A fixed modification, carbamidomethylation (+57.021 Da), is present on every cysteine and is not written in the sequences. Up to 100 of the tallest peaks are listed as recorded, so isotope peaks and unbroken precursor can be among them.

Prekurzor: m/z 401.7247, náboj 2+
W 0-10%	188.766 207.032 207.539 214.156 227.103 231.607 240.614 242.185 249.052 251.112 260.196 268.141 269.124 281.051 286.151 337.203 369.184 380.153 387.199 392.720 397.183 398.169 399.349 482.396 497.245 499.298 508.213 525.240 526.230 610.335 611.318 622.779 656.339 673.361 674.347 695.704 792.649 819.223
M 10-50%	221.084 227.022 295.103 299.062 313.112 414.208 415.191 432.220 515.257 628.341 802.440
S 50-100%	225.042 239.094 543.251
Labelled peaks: no assignments
Proposed peptide: none found
Neutral mass: 801.435 Da

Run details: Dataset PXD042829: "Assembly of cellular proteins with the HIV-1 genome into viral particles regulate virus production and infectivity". Biological source: Homo sapiens. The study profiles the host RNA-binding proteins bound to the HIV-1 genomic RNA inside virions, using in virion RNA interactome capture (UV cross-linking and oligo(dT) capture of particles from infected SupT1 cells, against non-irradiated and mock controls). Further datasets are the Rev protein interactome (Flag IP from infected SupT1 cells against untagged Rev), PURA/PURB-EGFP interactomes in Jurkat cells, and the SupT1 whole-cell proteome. Recorded for this sample: strain: SupT1; material: virion RNA interactome capture eluate (oligo(dT) capture of purified viral particles). Proteolytic enzyme: trypsin. Instrument: Q Exactive. Fragment peaks have been charge-reduced to 1+ wherever their charge could be determined.